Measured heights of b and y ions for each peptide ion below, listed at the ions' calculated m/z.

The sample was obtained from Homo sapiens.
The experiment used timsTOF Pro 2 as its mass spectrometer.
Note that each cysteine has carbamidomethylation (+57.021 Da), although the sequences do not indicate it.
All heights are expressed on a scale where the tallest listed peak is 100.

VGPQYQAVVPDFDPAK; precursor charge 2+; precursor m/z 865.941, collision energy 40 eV
315.203 (54)(y3) 382.208 (45)(b4) 430.230 (60)(y4) 545.272 (52)(b5)
577.298 (42)(y5) 673.330 (23)(b6) 744.367 (63)(b7) 789.378 (100)(y7)
843.436 (51)(b8) 888.446 (68)(y8) 942.504 (76)(b9) 987.515 (37)(y9)
1039.557 (32)(b10) 1058.552 (75)(y10) 1154.584 (63)(b11) 1186.610 (45)(y11)
1349.674 (31)(y12) 1416.679 (41)(b13) 1477.732 (37)(y13)

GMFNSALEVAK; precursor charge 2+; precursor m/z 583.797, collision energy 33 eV
218.150 (68)(y2) 317.218 (100)(y3) 446.261 (70)(y4) 450.181 (57)(b4)
559.345 (34)(y5) 630.382 (98)(y6) 717.414 (87)(y7) 831.457 (57)(y8)
978.525 (69)(y9)

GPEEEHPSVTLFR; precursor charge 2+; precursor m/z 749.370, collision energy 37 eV
413.167 (58)(b4) 536.319 (55)(y4) 542.209 (61)(b5) 635.388 (71)(y5)
679.268 (100)(b6) 722.420 (48)(y6) 776.321 (4)(b7) 819.472 (62)(y7)
956.531 (37)(y8) 962.421 (19)(b9) 1085.574 (33)(y9) 1214.616 (14)(y10)
1323.622 (45)(b12)

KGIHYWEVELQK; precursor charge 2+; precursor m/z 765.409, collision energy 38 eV
275.171 (100)(y2) 436.267 (78)(b4) 517.298 (71)(y4) 599.330 (36)(b5)
931.488 (55)(y7) 1013.520 (30)(b8) 1094.552 (29)(y8) 1142.563 (35)(b9)
1231.611 (58)(y9) 1383.706 (71)(b11)